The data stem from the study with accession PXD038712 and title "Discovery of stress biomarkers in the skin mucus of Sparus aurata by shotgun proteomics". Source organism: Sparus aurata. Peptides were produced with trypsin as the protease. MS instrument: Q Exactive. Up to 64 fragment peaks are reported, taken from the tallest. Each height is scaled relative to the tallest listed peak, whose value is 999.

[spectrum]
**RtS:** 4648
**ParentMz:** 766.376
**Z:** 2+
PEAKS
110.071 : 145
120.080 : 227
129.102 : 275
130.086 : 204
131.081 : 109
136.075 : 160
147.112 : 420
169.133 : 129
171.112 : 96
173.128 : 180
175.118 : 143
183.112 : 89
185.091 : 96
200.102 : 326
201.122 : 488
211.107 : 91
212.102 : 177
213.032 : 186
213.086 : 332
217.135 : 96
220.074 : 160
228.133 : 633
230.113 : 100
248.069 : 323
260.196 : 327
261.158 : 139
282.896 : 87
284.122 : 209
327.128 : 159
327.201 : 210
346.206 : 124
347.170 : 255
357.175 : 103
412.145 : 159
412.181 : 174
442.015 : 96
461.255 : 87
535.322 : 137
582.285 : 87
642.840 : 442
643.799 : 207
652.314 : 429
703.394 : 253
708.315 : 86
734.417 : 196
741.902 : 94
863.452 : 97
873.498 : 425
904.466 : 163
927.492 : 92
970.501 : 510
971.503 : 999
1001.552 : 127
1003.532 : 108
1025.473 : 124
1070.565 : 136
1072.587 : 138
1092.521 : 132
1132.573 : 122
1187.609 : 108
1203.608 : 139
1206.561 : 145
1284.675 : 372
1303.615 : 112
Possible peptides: {"SC[Carbamidomethyl]PDAQGISIQDLK": "99%"}
Chemical formula: C63H106N18O24S
Share of listed intensity explained: 30%
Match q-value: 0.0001
Taxon: Sparus aurata
Order not shown by the fragments: S1-C2, P3-D4, G7-I8, S9-D12
Fragment assignments:
* 642.840 = y12 2+
* 873.498 = y8
* 147.112 = y1
* 1284.675 = y12
* 260.196 = y2
* 248.069 = b2
* 129.102 = y1-H2O
* 703.394 = y6
* 284.122 = internal PDA
* 130.086 = y1-NH3
* 412.181 = internal PDAQ
* 220.074 = a2
* 1072.587 = y10
* 1001.552 = y9
* 357.175 = internal IQD
* 582.285 = internal PDAQGI